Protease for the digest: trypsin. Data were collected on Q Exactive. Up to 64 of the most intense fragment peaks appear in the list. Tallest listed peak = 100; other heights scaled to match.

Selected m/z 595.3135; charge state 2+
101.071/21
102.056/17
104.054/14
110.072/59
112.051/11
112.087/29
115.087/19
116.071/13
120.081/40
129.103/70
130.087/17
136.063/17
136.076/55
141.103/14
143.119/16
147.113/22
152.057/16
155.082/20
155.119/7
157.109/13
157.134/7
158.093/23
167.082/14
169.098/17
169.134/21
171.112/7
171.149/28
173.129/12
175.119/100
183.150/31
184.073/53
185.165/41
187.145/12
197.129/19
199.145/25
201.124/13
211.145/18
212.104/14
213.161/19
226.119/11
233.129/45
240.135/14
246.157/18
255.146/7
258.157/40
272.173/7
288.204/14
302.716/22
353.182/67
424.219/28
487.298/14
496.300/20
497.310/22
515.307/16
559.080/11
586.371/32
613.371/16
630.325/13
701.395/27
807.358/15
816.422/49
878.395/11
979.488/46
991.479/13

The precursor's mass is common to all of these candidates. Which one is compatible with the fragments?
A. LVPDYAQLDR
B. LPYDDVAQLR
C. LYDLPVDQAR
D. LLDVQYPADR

Which one? B, LPYDDVAQLR. Tally of matched b and y ions: 2 for A, 8 for B, 4 for C and 1 for D.

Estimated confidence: 99%
Ion assignments:
101.07  imm Q
112.09  imm R-NH3
136.08  imm Y
157.11  y1-H2O
158.09  y1-NH3
175.12  y1
183.15  a2
211.15  b2
288.20  y2
487.30  y4
586.37  y5
701.40  y6
816.42  y7
979.49  y8